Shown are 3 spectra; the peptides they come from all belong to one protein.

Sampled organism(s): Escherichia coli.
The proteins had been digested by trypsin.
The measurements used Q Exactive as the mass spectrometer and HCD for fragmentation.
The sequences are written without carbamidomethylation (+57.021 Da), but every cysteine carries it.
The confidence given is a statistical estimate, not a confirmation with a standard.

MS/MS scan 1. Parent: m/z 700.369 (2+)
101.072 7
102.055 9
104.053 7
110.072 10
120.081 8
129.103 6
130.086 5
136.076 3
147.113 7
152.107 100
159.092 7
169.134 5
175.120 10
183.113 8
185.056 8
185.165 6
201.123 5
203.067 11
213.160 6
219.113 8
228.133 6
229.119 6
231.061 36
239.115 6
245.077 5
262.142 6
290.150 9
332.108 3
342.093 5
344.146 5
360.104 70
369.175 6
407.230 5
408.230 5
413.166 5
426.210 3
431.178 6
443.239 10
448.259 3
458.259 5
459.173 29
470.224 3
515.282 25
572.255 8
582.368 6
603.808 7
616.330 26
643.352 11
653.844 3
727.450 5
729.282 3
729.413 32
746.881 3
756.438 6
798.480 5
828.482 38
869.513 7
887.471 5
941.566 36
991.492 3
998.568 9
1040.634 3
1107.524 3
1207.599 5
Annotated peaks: 147.113 [y1], 262.142 [y2], 458.259 [y3], 515.282 [y4], 616.330 [y5], 729.413 [y6], 828.482 [y7], 941.566 [y8], 1040.634 [y9], 231.061 [b2], 360.104 [b3], 459.173 [b4], 572.255 [b5], 129.103 [y1-H2O], 130.086 [y1-NH3], 342.093 [b3-H2O], 203.067 [a2], 332.108 [a3], 431.178 [a4], 185.165 [int. VI-CO], 201.123 [int. EV-CO], 213.160 [int. VI], 229.119 [int. EV], 245.077 [int. DE], 344.146 [int. DEV], 369.175 [int. GK(cr)D], 470.224 [int. TGK(cr)D], 102.055 [Imm-E]
Peptide call: DDEVIVLTGK(cr)DK, 99%

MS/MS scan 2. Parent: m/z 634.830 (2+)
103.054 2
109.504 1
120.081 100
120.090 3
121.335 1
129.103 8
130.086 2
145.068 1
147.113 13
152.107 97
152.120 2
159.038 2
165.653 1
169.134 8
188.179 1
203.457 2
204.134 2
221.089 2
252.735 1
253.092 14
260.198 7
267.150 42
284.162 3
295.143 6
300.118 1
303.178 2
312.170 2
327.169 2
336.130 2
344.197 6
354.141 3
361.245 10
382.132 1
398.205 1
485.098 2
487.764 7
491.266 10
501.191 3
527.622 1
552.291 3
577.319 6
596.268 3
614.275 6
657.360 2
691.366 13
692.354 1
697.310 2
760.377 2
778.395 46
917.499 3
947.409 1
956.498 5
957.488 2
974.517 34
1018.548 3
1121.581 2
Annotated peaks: 147.113 [y1], 260.198 [y2], 361.245 [y3], 577.319 [y5], 691.366 [y6], 778.395 [y7], 974.517 [y8], 487.764 [y8++], 1121.581 [y9], 295.143 [b2], 491.266 [b3], 129.103 [y1-H2O], 130.086 [y1-NH3], 760.377 [y7-H2O], 956.498 [y8-H2O], 957.488 [y8-NH3], 552.291 [y9-H2O++], 267.150 [a2], 284.162 [int. K(cr)S], 344.197 [int. FK(cr)], 398.205 [int. K(cr)SN], 120.081 [Imm-F]
Peptide call: FFK(cr)SNSETIK, 99%

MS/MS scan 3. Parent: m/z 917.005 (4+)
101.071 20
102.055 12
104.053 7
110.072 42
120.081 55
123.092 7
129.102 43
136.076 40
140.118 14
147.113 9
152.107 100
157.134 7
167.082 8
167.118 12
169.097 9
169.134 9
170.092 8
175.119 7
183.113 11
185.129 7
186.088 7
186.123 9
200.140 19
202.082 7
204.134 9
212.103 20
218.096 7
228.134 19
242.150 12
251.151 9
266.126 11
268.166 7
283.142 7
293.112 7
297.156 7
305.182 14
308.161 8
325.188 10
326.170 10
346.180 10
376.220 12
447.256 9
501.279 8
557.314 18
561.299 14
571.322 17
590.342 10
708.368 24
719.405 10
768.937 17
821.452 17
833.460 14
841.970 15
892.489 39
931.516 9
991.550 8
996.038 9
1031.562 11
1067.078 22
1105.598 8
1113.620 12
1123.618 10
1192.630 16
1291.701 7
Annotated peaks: 147.113 [y1], 204.134 [y2], 305.182 [y3], 376.220 [y4], 447.256 [y5], 561.299 [y6], 708.368 [y7], 821.452 [y8], 892.489 [y9], 991.550 [y10], 1105.598 [y11], 1192.630 [y12], 1291.701 [y13], 266.126 [b2], 590.342 [b5], 1113.620 [b10], 557.314 [b10++], 719.405 [b14++], 768.937 [b15++], 833.460 [b16++], 931.516 [b17++], 996.038 [b18++], 1031.562 [b19++], 1067.078 [b20++], 1123.618 [b21++], 129.102 [y1-H2O], 186.123 [y2-H2O], 157.134 [int. AL-CO], 169.097 [int. PA], 185.129 [int. AL], 186.088 [int. NA], 200.140 [int. LN-CO], 202.082 [int. SN], 212.103 [int. PGG], 228.134 [int. LN], 242.150 [int. IQ], 268.166 [int. VPA], 283.142 [int. QPG], 308.161 [int. EK(cr)-H2O], 325.188 [int. PGGI], 326.170 [int. EK(cr)], 101.071 [Imm-Q], 102.055 [Imm-E], 110.072 [Imm-H], 120.081 [Imm-F]
Peptide call: HQKPVPALNQPGGIVEK(cr)EAAIQVSNVAIFNAATGK, 99%

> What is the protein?
Large ribosomal subunit protein uL24 (rplX, P60625).

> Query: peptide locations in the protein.
DDEVIVLTGKDK (8-19), HQKPVPALNQPGGIVEKEAAIQVSNVAIFNAATGK (45-79), FFKSNSETIK (95-104).

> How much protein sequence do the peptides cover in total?
57 of its 104 residues (55%).